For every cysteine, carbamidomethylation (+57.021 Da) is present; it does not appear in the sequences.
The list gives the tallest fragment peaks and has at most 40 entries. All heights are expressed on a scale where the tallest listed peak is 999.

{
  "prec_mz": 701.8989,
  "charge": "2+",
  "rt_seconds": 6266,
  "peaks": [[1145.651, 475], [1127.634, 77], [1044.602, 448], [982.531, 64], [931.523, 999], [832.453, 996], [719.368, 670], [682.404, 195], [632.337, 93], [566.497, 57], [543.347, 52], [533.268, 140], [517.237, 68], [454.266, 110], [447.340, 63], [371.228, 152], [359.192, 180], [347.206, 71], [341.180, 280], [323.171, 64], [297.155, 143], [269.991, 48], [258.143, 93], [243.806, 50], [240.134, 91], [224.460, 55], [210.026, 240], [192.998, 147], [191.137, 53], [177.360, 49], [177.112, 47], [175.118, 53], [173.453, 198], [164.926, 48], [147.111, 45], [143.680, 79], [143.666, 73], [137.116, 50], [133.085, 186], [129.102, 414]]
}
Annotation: 175.118 (y1); 240.134 (b2-H2O); 258.143 (b2); 341.180 (b3-H2O); 347.206 (y3); 359.192 (b3); 454.266 (b4-H2O); 533.268 (y5); 632.337 (y6); 719.368 (y7); 832.453 (y8); 931.523 (y9); 1044.602 (y10); 1127.634 (b11); 1145.651 (y11)
Candidate peptides:
#1 [Acetyl]-SKTIVLSVGEATR - near certain, 98%
PTMs: acetylation on the N-terminus; Molecular formula: C60H107N17O21; Calculated monoisotopic mass: 1401.7827 Da; Explained intensity: 64%; Cleavages seen: 10 of 12; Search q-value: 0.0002; Neutral mass: 1401.783 Da; Residues whose order the peaks leave open: S1-K2, G9-E10

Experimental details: Cleavage enzyme: trypsin. Which instrument and fragmentation? Orbitrap Fusion and HCD.